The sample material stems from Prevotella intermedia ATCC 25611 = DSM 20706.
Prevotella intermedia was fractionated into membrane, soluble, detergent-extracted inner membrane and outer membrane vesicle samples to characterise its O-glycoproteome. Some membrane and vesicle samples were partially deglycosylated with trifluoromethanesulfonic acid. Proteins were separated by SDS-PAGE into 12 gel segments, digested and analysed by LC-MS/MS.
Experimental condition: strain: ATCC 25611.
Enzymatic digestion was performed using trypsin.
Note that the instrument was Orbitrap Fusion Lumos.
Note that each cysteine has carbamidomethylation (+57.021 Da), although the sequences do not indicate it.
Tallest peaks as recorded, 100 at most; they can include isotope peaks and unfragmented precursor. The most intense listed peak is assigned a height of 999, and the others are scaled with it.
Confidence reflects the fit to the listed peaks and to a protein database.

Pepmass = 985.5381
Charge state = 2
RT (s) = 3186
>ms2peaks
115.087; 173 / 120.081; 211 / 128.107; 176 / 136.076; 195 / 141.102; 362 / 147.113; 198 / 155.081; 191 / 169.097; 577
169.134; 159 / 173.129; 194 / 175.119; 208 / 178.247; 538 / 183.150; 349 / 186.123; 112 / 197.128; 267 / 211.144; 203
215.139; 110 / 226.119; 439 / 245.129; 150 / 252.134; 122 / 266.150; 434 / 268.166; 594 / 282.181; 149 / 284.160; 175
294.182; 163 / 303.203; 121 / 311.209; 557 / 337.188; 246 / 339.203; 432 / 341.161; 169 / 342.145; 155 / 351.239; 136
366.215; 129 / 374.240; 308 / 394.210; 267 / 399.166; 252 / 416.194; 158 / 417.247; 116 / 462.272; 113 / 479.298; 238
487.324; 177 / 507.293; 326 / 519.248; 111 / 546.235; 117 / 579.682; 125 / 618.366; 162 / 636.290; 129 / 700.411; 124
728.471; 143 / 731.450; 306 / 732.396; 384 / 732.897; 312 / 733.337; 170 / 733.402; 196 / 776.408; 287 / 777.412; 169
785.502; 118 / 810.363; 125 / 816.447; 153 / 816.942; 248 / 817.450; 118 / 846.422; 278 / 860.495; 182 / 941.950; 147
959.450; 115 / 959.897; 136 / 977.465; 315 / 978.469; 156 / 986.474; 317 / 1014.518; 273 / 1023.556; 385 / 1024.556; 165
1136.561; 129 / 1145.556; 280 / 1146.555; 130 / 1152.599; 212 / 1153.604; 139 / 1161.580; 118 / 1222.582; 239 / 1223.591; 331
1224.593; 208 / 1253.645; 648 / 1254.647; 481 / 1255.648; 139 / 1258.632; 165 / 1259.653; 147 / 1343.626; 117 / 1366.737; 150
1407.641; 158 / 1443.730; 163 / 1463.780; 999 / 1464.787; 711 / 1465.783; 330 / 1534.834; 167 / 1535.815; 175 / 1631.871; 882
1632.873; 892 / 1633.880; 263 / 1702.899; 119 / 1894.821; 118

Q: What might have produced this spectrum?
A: IGPAPAPITEYELMIAGVK, probability 98%

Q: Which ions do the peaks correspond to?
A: 147.113: y1 +K, 303.203: y3 +GV, 374.240: y4 +A, 487.324: y5 +I, 618.366: y6 +M, 731.450: y7 +L, 860.495: y8 +E, 1023.556: y9 +Y, 1152.599: y10 +E, 1253.645: y11 +T, 1366.737: y12 +I, 1463.780: y13 +P, 732.396: y13++, 1534.834: y14 +A, 1631.871: y15 +P, 816.447: y15++, 1702.899: y16 +A, 268.166: b3 +IGP, 339.203: b4 +A, 507.293: b6 +PA, 311.209: a4, 479.298: a6, 226.119: int(GPA), 266.150: int(PAP), 282.181: int(API), 337.188: int(PAPA), 733.337: int(PITEYE), 136.076: imm Y, 732.897: y13++ M+1, 733.402: y13++ M+2, 816.942: y15++ M+1, 817.450: y15++ M+2, 1024.556: y9 M+1, 1153.604: y10 M+1, 1254.647: y11 M+1, 1255.648: y11 M+2, 1464.787: y13 M+1, 1465.783: y13 M+2, 1632.873: y15 M+1, 1633.880: y15 M+2

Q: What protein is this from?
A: Peptidase (CTI18_11330, A0A2G8I7K0), residues 425 to 443; number of other genes with the same peptide: 1.

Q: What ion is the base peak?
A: For m/z 1463.780, the assignment is y13: the last 13 residues (PITEYELMIAGVK), charge 1+.

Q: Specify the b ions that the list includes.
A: b3, b4 and b6.